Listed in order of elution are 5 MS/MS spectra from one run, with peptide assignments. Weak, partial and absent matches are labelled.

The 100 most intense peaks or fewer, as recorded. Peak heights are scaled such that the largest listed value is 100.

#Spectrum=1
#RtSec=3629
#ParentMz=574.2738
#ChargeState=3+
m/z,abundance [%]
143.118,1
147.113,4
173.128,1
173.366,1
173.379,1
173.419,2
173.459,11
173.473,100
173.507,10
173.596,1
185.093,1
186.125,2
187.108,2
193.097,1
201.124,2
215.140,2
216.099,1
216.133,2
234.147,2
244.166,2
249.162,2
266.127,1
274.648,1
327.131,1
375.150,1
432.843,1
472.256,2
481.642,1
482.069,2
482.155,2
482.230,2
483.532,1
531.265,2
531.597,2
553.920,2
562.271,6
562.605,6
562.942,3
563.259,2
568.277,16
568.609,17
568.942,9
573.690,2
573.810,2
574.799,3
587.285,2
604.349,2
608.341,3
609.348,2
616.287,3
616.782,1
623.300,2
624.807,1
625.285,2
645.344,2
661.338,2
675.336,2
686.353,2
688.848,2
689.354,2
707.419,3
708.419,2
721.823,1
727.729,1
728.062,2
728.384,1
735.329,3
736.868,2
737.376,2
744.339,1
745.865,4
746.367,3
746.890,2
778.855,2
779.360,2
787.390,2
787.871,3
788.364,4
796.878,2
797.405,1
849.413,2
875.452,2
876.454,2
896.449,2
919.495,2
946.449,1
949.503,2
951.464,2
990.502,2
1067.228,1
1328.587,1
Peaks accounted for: y1 +K 147.11, y2 +S 234.15, y4 +TH 472.26, y5 +D 587.29, y6 +V 686.35, y12^2+ 688.85, y13^2+ +N 745.87, y14^3+ +T 531.27, b13^2+ 744.34, y2-H2O 216.13, y11-H2O^2+ 623.30, y13-H2O^2+ 736.87, y14-H2O^2+ 787.39, y14-NH3^2+ 787.87, b3-H2O 327.13, b13-H2O^2+ 735.33, b14-H2O^2+ 778.86, precursor-H2O^3+ 568.28, y14^3+ isotope 531.60, precursor-H2O^3+ isotope 568.61, precursor-H2O^3+ 2nd isotope 568.94, y12^2+ isotope 689.35, y13-H2O^2+ isotope 737.38, y13^2+ isotope 746.37, b14-H2O^2+ isotope 779.36
Rank 1: ETNLESLPLVDTHSK with a calcium ion in place of two protons (+37.947 Da); the site is not settled
Chance of being right: 90%

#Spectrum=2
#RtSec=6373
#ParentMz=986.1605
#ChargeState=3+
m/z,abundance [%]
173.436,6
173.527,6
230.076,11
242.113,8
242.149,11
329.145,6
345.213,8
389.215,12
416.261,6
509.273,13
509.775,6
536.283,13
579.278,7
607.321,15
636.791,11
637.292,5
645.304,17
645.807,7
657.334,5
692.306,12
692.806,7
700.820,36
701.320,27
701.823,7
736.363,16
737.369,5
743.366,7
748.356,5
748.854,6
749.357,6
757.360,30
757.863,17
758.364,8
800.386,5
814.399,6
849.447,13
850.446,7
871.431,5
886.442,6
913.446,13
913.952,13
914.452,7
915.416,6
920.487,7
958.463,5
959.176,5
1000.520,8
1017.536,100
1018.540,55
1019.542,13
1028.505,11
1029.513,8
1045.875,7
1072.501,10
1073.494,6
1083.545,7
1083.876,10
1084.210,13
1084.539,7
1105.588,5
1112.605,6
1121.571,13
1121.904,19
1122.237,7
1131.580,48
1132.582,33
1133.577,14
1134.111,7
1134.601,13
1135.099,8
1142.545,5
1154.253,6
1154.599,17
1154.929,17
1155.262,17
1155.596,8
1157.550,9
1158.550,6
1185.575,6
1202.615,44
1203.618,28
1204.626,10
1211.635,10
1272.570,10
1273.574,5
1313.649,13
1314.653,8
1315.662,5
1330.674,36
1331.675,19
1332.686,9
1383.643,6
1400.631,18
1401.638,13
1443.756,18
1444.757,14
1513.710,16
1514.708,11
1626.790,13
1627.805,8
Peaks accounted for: y4 389.22, y5 +F 536.28, y6 +A 607.32, y7 +E 736.36, y8 +L 849.45, y9 +A 920.49, y10 +P 1017.54, y10^2+ 509.27, y11 +N 1131.58, y12 +A 1202.62, y13 +Q 1330.67, y14 +I 1443.76, b2 +DN 230.08, b3 +V 329.15, b9 915.42, b10 +L 1028.51, b11 +E 1157.55, b11^2+ 579.28, b12 +D 1272.57, b12^2+ 636.79, b13 +Q 1400.63, b13^2+ 700.82, b14 +I 1513.71, b15 +I 1626.79, b17^2+ +QA 913.45, y10-NH3 1000.52, y13-NH3 1313.65, y13-NH3^2+ 657.33, b13-NH3^2+ 692.31, b14-H2O^2+ 748.36, b14-NH3^2+ 748.85, internal-QI 242.15, y10^2+ isotope 509.78, b12^2+ isotope 637.29, b13-NH3^2+ isotope 692.81, b13^2+ isotope 701.32, b13^2+ 2nd isotope 701.82, y7 isotope 737.37, b14-NH3^2+ isotope 749.36, y8 isotope 850.45, b17^2+ isotope 913.95, b17^2+ 2nd isotope 914.45, y10 isotope 1018.54, y10 2nd isotope 1019.54, b10 isotope 1029.51, y11 isotope 1132.58, y11 2nd isotope 1133.58, b11 isotope 1158.55, y12 isotope 1203.62, y12 2nd isotope 1204.63, b12 isotope 1273.57, y13-NH3 isotope 1314.65, y13-NH3 2nd isotope 1315.66, y13 isotope 1331.68, y13 2nd isotope 1332.69, b13 isotope 1401.64, y14 isotope 1444.76, b14 isotope 1514.71, b15 isotope 1627.81
Rank 1: DNVN(deam)ANKGTLEDQIIQANPALEAFGNAK
Chance of being right: 90%
Mods: deamidation on N4

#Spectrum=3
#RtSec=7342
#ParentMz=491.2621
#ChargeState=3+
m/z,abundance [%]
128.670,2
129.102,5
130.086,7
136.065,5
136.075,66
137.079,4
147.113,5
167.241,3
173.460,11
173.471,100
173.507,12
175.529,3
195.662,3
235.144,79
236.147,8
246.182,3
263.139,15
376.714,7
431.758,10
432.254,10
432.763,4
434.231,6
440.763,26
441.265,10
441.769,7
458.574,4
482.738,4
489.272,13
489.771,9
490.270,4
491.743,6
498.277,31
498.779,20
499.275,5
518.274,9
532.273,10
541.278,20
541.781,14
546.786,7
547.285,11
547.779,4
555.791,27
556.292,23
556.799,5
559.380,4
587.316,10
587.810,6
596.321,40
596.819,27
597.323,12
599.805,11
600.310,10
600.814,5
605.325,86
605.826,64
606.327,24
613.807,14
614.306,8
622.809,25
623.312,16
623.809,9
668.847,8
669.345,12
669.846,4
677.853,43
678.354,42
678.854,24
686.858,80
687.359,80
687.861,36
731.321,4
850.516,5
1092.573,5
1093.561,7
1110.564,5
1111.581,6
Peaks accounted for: y1 +K 147.11, y2 +V 246.18, y5 +SLL 559.38, y9^2+ 498.28, y10 +D 1110.56, y10^2+ 555.79, y11^2+ +V 605.33, y12^2+ +Y 686.86, b2 +VY 263.14, y1-H2O 129.10, y1-NH3 130.09, y9-H2O^2+ 489.27, y10-H2O 1092.57, y10-H2O^2+ 546.79, y11-H2O^2+ 596.32, y12-H2O^2+ 677.85, a2 235.14, Y immonium 136.08, Y immonium isotope 137.08, a2 isotope 236.15, y9-H2O^2+ isotope 489.77, y9-H2O^2+ 2nd isotope 490.27, y9^2+ isotope 498.78, y10^2+ isotope 556.29, y10^2+ 2nd isotope 556.80, y11-H2O^2+ isotope 596.82, y11-H2O^2+ 2nd isotope 597.32, y11^2+ isotope 605.83, y11^2+ 2nd isotope 606.33, y12-H2O^2+ isotope 678.35, y12-H2O^2+ 2nd isotope 678.85, y12^2+ isotope 687.36, y12^2+ 2nd isotope 687.86
Rank 1: VYVDDGLISLLVK and a calcium ion in place of two protons (+37.947 Da), position not fixed by the fragments
Chance of being right: 90%

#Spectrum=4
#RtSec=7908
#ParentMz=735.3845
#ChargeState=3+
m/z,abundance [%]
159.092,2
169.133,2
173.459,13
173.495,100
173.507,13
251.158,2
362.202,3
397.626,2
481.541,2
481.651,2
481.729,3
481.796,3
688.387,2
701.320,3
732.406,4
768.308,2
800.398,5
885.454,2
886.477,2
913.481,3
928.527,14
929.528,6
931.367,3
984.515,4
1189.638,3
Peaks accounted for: y4 362.20, y7 +WAI 732.41, y9 +PV 928.53, b5 701.32, b6 +V 800.40, b7 +L 913.48, b8 +A 984.52, y16-NH3^2+ 886.48, W immonium 159.09, y9 isotope 929.53
Rank 1: DWNK(cm)VVLAYEPVWAIGTGK
Chance of being right: 35%

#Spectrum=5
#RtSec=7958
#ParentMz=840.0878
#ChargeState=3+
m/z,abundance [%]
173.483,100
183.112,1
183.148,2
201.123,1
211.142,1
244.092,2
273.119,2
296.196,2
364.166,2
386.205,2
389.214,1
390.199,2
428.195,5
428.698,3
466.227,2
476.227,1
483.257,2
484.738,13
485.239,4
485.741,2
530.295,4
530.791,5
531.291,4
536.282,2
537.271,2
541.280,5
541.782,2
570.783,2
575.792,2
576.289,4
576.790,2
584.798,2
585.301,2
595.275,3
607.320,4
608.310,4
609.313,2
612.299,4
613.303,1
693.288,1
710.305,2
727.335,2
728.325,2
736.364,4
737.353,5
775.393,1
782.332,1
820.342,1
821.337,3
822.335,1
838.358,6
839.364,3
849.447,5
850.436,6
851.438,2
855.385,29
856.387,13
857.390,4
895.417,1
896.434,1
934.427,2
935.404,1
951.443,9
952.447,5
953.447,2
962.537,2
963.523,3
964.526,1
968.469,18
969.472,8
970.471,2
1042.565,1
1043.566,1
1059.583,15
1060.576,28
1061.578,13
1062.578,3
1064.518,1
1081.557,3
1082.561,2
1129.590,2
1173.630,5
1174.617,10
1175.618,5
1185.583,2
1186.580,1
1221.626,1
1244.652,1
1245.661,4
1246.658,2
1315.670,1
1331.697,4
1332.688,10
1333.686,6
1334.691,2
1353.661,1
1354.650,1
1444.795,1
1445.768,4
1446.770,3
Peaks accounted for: y4 390.20, y5 +F 537.27, y6 +A 608.31, y7 +E 737.35, y8 +L 850.44, y9 +L 963.52, y10 +P 1060.58, y10^2+ 530.79, y11 +N 1174.62, y12 +A 1245.66, y2-NH3 201.12, y10-H2O 1042.57, b5-CH4SO 483.26, b6-CH4SO 612.30, b7-CH4SO 727.34, b10-CH4SO 1081.56, y10^2+ isotope 531.29, y6 isotope 609.31, b6-CH4SO isotope 613.30, y8 isotope 851.44, y9 isotope 964.53, y10-H2O isotope 1043.57, y10 isotope 1061.58, y10 2nd isotope 1062.58, b10-CH4SO isotope 1082.56, y11 isotope 1175.62, y12 isotope 1246.66
Rank 1: M(ox)QGTLEDQIIQANPLLEAFGN(deam)AK
Chance of being right: 80%

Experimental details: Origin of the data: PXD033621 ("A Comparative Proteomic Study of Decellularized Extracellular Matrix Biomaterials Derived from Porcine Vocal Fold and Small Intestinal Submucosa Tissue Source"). The material is from Sus scrofa. The sample was digested using trypsin. The mass spectrometer was Orbitrap Fusion.